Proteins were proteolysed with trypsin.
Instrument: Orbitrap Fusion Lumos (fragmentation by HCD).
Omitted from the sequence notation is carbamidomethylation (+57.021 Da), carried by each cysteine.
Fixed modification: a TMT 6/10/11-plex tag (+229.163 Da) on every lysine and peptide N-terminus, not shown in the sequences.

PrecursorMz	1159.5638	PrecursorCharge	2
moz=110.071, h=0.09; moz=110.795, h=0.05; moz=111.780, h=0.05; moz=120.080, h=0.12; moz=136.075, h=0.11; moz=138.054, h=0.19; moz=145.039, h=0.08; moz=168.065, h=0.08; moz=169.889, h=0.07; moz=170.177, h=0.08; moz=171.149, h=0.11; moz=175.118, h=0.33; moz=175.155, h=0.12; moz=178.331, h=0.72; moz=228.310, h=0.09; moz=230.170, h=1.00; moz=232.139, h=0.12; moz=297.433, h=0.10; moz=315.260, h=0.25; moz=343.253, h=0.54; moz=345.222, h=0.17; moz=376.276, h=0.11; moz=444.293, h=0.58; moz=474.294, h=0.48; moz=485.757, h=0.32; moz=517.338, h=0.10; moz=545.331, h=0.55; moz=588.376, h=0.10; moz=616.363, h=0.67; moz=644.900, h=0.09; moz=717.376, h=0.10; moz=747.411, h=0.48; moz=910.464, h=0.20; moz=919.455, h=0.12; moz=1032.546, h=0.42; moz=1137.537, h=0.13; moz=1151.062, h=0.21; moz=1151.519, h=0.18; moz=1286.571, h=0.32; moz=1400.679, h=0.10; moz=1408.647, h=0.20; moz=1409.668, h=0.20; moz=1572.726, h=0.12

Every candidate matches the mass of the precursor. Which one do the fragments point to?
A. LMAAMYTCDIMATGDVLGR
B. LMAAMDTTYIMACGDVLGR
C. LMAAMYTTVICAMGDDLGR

Choose A, LMAAMYTCDIMATGDVLGR. Matched ions (b and y): 15 for A, 9 for B and 10 for C.

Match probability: 99%
Matched peaks:
- 175.118: y1
- 232.139: y2
- 345.222: y3
- 444.293: y4
- 717.376: y7
- 919.455: y9
- 1032.546: y10
- 1408.647: y13
- 343.253: b1
- 474.294: b2
- 545.331: b3
- 616.363: b4
- 747.411: b5
- 910.464: b6
- 1286.571: b9
- 315.260: a1
- 517.338: a3
- 1151.062: p-NH3²⁺
- 136.075: Imm-Y
- 230.170: whole tag